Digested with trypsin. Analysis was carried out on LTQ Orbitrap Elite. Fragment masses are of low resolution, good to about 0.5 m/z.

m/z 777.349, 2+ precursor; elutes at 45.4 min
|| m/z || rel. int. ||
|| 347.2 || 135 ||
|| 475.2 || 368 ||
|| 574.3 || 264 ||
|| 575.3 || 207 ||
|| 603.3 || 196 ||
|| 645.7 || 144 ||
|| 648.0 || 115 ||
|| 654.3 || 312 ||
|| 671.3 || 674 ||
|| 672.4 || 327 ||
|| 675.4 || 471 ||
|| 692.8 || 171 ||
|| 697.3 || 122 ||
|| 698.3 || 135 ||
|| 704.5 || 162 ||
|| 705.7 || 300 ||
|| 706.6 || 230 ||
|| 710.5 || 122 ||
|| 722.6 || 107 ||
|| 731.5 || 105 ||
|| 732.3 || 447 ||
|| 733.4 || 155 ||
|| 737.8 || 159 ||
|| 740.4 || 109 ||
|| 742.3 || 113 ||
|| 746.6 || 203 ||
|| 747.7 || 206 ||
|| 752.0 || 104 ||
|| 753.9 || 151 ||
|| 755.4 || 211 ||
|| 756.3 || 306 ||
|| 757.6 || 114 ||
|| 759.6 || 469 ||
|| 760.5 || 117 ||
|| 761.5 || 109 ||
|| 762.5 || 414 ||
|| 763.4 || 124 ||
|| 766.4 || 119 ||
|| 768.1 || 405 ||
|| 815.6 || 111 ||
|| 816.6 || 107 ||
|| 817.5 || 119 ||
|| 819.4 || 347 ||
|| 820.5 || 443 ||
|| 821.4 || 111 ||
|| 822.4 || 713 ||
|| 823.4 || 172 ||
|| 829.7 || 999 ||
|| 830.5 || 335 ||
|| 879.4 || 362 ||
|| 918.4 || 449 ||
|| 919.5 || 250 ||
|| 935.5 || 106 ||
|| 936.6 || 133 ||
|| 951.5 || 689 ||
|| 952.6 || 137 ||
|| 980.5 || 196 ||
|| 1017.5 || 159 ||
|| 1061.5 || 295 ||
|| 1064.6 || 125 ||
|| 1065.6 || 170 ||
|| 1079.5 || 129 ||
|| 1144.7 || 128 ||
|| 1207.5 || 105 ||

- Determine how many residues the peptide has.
  Its length is 13 residues.

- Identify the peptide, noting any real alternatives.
  DMQDLEFTVQDGR (secure)

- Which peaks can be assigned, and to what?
  y4+ = 475.2, y5+ = 574.3, y6+ = 675.4, y7+ = 822.4, y8+ = 951.5, y9+ = 1064.6, y11++ = 654.3, b5+ = 603.3, b6+ = 732.3, b7+ = 879.4, b8+ = 980.5, b9+ = 1079.5, b10+ = 1207.5, b9-H2O+ = 1061.5, y3+ or a3+ = 347.2, parent-H2O++ = 768.1, b6+ isotope = 733.4, y7+ isotope = 823.4, y8+ isotope = 952.6